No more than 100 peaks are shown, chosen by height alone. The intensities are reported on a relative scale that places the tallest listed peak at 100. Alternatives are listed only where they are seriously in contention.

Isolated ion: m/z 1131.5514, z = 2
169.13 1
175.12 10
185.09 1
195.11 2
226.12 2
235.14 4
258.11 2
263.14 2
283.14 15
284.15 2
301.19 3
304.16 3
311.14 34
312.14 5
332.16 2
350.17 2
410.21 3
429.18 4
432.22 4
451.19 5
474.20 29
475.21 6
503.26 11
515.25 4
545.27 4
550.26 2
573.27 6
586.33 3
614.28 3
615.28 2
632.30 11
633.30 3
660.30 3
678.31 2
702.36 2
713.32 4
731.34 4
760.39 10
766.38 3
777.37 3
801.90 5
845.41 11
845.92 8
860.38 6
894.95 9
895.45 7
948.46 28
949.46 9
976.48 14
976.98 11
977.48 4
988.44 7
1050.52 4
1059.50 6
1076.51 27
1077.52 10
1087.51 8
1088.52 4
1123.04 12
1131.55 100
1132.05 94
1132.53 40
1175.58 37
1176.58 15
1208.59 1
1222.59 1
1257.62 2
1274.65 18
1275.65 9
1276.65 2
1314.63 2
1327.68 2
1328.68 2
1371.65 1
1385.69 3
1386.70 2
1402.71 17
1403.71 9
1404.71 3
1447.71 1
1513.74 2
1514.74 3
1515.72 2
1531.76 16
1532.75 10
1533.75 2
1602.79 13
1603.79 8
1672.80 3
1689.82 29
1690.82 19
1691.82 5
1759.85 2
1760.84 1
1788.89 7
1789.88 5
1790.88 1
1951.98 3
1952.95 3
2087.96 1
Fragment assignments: 175.12 -> y1 +R, 304.16 -> y2 +E, 432.22 -> y3 +Q, 503.26 -> y4 +A, 632.30 -> y5 +E, 760.39 -> y6 +K, 948.46 -> y8 +GM, 1076.51 -> y9 +Q, 1175.58 -> y10 +V, 1274.65 -> y11 +V, 1402.71 -> y12 +Q, 1531.76 -> y13 +E, 766.38 -> y13++, 1602.79 -> y14 +A, 801.90 -> y14++, 1689.82 -> y15 +S, 845.41 -> y15++, 1788.89 -> y16 +V, 894.95 -> y16++, 976.48 -> y17++ +Y, 311.14 -> b2 +YF, 474.20 -> b3 +Y, 573.27 -> b4 +V, 660.30 -> b5 +S, 731.34 -> b6 +A, 860.38 -> b7 +E, 988.44 -> b8 +Q, 1087.51 -> b9 +V, 1314.63 -> b11 +VQ, 1371.65 -> b12 +G, 1759.85 -> b15 +MKE, 2087.96 -> b18 +AQE, 1059.50 -> y9-NH3, 1257.62 -> y11-NH3, 1385.69 -> y12-NH3, 1513.74 -> y13-H2O, 1514.74 -> y13-NH3, 1672.80 -> y15-NH3, 713.32 -> b6-H2O, 283.14 -> a2, 545.27 -> a4, 1123.04 -> precursor-NH3++, 1131.55 -> precursor++, 235.14 -> int(YV-CO), 258.11 -> int(EQ), 263.14 -> int(YV), 332.16 -> int(YVS-H2O), 350.17 -> int(YVS), 410.21 -> int(FYV), 284.15 -> a2 M+1, 312.14 -> b2 M+1, 475.21 -> b3 M+1, 633.30 -> y5 M+1, 845.92 -> y15++ M+1, 895.45 -> y16++ M+1, 949.46 -> y8 M+1, 976.98 -> y17++ M+1, 977.48 -> y17++ M+2, 1077.52 -> y9 M+1, 1088.52 -> b9 M+1, 1132.05 -> precursor++ M+1, 1176.58 -> y10 M+1, 1275.65 -> y11 M+1, 1276.65 -> y11 M+2, 1386.70 -> y12-NH3 M+1, 1403.71 -> y12 M+1, 1404.71 -> y12 M+2, 1532.75 -> y13 M+1, 1533.75 -> y13 M+2, 1603.79 -> y14 M+1, 1690.82 -> y15 M+1, 1691.82 -> y15 M+2, 1789.88 -> y16 M+1, 1790.88 -> y16 M+2
Sequence: YFYVSAEQVVQGMKEAQER
Posterior probability: 99%
Molecular formula: C100H152N26O32S
Error: +4.2 ppm
Share of listed intensity explained: 89%
Source protein: Thioredoxin domain-containing protein 12 (Txndc12, Q9CQU0)
Location: 137-155
Stretches of unproven order: Y1-F2

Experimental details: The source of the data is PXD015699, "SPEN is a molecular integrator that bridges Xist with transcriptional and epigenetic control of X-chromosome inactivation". Sample: Mus musculus. Experimental condition: material: nuclear extract; extract: GFP-trap immunoprecipitate. The peptides come from proteins digested with trypsin. Fragment spectra were generated by HCD and measured on Q Exactive HF-X.